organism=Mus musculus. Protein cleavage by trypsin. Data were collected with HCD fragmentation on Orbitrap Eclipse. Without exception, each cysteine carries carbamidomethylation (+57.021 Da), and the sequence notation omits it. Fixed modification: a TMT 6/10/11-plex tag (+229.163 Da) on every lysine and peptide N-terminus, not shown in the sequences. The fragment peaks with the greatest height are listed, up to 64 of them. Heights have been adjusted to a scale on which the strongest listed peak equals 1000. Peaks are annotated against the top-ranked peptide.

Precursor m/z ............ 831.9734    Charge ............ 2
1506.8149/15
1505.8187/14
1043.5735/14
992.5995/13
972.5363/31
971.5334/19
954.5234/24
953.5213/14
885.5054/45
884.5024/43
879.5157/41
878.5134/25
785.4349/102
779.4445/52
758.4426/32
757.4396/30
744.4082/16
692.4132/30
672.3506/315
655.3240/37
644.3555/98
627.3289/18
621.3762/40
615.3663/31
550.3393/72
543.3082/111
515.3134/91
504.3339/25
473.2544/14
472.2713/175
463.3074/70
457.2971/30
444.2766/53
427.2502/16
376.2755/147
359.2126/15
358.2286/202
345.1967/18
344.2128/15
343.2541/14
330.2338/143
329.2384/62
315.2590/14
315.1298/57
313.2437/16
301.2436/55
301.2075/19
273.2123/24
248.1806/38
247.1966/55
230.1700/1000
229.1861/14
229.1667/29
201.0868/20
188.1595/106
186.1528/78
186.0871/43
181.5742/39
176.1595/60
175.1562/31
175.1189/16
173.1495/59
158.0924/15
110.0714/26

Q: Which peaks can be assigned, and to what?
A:
  230.17 tag ion
  672.35 b4
  358.23 b1
  472.27 b2
  376.28 y1
  330.23 a1
  543.31 b3
  785.43 b5
  644.36 y11-H2O²⁺
  515.31 a3
  550.34 y3
  463.31 y2
  315.13 int. NAE
  444.28 a2
  779.44 y6
  885.51 b6+i
  186.09 int. NA
  884.50 b6
  621.38 y4
  655.32 b4-NH3
  757.44 a5
  692.41 y5
  878.51 y7
  201.09 int. AE
  971.53 b7
  158.09 int. NA-CO
  953.52 b7-H2O

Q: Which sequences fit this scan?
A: QNAEIVSAASSK (99%)

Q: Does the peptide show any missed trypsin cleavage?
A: No.

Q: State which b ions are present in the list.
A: b1, b2, b3, b4, b5, b6 and b7.

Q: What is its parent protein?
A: Nuclear receptor coactivator 7 (Ncoa7, Q6DFV7), residues 29 to 40.